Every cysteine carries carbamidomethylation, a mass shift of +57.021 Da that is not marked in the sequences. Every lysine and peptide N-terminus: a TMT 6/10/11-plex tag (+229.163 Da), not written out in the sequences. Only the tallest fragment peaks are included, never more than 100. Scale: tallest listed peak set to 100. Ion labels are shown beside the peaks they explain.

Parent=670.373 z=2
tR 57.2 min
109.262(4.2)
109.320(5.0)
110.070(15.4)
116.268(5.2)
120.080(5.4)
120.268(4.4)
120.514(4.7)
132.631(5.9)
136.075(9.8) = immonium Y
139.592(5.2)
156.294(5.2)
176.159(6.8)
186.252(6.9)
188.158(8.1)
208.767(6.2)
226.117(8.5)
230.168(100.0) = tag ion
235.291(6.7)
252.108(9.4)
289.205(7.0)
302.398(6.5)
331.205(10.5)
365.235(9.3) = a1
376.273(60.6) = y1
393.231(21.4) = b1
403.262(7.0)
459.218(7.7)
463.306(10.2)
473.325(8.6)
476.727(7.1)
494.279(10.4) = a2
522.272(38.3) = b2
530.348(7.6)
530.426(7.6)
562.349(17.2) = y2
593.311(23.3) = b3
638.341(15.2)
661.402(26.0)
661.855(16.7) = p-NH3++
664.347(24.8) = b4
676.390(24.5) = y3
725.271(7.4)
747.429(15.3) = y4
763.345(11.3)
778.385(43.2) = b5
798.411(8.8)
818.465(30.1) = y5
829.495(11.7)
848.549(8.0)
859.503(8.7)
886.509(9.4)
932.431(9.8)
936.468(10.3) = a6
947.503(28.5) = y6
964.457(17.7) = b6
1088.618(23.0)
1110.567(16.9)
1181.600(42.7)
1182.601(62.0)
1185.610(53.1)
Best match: YEAANWK
Estimated confidence: 99%
Modifications: only the fixed ones
Calculated mass: 1338.7338 Da
Explained intensity: 50%
Bond coverage: 6 of 6
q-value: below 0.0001
Species: Felis catus

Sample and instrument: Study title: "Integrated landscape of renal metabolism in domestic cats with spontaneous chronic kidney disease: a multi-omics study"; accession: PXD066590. The sample was obtained from Felis catus. The sample: material: kidney cortex. For digestion, trypsin was used. Instrument of acquisition: Orbitrap Fusion Lumos.